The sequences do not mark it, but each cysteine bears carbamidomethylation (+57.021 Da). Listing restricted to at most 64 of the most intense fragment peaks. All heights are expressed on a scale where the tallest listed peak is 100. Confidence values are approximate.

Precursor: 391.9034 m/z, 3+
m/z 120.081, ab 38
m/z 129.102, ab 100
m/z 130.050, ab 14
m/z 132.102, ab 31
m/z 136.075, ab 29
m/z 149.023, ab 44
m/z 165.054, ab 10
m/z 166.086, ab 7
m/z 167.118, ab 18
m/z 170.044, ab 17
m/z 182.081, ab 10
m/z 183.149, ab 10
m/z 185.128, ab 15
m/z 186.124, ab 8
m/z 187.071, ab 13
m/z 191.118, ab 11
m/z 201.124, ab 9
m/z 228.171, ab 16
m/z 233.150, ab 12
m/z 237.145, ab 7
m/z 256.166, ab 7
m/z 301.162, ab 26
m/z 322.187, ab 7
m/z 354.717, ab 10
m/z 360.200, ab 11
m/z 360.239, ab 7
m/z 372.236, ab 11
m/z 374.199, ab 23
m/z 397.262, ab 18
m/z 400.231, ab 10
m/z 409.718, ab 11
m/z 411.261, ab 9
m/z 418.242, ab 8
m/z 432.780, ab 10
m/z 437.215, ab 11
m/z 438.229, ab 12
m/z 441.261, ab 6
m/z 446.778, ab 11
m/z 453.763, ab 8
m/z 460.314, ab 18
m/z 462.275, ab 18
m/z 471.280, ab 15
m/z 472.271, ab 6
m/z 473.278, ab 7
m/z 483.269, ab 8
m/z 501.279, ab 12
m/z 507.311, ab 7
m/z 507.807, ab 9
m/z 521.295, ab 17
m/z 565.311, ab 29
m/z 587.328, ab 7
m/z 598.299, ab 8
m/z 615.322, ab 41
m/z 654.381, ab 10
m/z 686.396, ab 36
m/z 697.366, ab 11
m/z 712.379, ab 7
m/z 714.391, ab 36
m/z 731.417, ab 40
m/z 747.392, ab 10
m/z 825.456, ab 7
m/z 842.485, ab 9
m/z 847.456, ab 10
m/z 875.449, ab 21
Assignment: GSRVTNVKVTL
Reliability: 99%
Precursor error: +0.6 ppm
Explained intensity: 30%
Cleavages seen: 8 of 10
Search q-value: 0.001
Protein match: Heat shock protein 75 kDa, mitochondrial (TRAP1, Q12931)
Observed mass: 1172.688 Da
Ions assigned: 132.10 [y1], 233.15 [y2], 460.31 [y4], 301.16 [b3], 400.23 [b4], 501.28 [b5], 615.32 [b6], 714.39 [b7], 842.49 [b8], 471.28 [b9++], 483.27 [b5-H2O], 598.30 [b6-NH3], 697.37 [b7-NH3], 825.46 [b8-NH3], 462.28 [b9-H2O++], 372.24 [a4], 587.33 [a6], 686.40 [a7]

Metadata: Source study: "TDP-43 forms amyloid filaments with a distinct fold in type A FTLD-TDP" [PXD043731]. Source species: Homo sapiens. The digestion used chymotrypsin. Precursors were fragmented using HCD; instrument: Orbitrap Eclipse.